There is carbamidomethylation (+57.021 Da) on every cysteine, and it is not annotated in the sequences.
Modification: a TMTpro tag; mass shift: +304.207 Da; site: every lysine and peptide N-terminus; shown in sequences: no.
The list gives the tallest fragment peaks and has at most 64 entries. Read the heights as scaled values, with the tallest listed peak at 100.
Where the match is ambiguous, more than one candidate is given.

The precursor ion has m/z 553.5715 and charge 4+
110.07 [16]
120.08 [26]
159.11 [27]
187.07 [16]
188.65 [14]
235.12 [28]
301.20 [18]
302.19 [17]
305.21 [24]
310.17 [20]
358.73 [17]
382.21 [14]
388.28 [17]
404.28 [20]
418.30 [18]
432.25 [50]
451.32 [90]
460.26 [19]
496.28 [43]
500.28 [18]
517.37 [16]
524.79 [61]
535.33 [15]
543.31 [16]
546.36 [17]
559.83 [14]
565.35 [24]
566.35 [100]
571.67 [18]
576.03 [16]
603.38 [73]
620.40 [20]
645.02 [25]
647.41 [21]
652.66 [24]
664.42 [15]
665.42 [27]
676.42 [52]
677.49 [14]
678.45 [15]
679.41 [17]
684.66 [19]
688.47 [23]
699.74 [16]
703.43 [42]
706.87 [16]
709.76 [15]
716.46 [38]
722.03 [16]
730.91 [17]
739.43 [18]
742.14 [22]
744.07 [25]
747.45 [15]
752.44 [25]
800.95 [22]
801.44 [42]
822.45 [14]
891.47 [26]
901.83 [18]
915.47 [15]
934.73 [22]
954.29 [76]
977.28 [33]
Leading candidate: LGAGLM(+15.99)GAGIAQVSVDK
Conf.: confident, 99%
Molecular formula: C84[13C]14H169N21[15N]4O29S; Intensity explained: 27%; Protein: Trifunctional enzyme subunit alpha, mitochondrial (HADHA, P40939); Position in protein: 367-383; Protein's organism: Homo sapiens; Measured neutral mass: 2210.257 Da; Cleavage: one end was not made by the enzyme; Stretches of unproven order: G2-A3, M6-V13
Interpreted peaks: 566.35: y2; 451.32: y1; 603.38: b4; 716.46: b5; 665.42: y3; 752.44: y4; 305.21: tag ion; 688.47: a5; 647.41: y3-18; 418.30: b1; 546.36: b3

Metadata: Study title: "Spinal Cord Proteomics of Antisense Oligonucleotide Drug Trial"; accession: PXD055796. Sample species: Homo sapiens. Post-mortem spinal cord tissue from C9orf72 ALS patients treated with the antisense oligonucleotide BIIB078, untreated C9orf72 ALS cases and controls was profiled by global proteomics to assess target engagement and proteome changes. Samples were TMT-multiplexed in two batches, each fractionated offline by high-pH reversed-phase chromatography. Conditions of this sample: run type: fraction series; material: spinal cord tissue; extract: high-pH reversed-phase peptide fraction; fraction: 24. Cleavage enzyme: trypsin. Instrument: Orbitrap Astral (fragmentation by HCD).